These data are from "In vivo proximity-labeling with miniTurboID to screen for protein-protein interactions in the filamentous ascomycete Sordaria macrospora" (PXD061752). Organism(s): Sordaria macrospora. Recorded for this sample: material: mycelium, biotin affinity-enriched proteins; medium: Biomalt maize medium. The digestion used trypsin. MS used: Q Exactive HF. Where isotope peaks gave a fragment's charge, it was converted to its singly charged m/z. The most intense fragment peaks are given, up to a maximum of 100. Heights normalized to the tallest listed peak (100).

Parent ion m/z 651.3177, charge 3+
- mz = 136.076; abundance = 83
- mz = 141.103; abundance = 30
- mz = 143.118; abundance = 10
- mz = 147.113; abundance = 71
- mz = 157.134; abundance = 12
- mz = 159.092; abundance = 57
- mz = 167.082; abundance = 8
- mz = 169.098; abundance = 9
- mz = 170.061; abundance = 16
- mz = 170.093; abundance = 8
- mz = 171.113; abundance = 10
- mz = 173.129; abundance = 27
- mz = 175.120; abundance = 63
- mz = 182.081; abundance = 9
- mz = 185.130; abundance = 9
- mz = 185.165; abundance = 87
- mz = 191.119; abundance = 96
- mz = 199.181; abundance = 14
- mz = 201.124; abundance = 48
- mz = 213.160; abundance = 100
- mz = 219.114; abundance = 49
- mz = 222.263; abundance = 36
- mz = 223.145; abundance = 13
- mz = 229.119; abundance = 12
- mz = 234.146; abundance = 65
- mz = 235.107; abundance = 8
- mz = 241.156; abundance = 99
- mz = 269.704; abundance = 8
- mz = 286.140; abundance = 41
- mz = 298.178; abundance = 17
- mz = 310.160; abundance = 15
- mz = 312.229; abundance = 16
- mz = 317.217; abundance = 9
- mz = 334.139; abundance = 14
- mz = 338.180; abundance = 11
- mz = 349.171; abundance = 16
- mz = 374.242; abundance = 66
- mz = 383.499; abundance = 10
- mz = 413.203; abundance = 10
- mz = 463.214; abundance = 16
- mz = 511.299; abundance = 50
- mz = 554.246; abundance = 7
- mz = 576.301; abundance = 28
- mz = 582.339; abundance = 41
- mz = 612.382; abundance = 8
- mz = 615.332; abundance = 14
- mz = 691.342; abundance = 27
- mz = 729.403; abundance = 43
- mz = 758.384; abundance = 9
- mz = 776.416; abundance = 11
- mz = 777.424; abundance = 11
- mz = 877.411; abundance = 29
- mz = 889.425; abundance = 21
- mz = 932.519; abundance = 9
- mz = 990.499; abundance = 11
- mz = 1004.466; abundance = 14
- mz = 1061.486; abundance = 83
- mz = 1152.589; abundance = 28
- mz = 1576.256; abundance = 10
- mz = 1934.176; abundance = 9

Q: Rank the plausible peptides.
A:
1) FADLSEHGYGVSILNDSK [almost certain, 99%]

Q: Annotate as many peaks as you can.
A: y(1) at 147.113, y(2) at 234.146, y(3) at 349.171, y(4) at 463.214, y(5) at 576.301, y(7) at 776.416, y(9) at 932.519, y(11) at 1152.589, b(2) at 219.114, b(3) at 334.139, a(2) at 191.119, immonium Y at 136.076

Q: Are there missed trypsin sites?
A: There are none.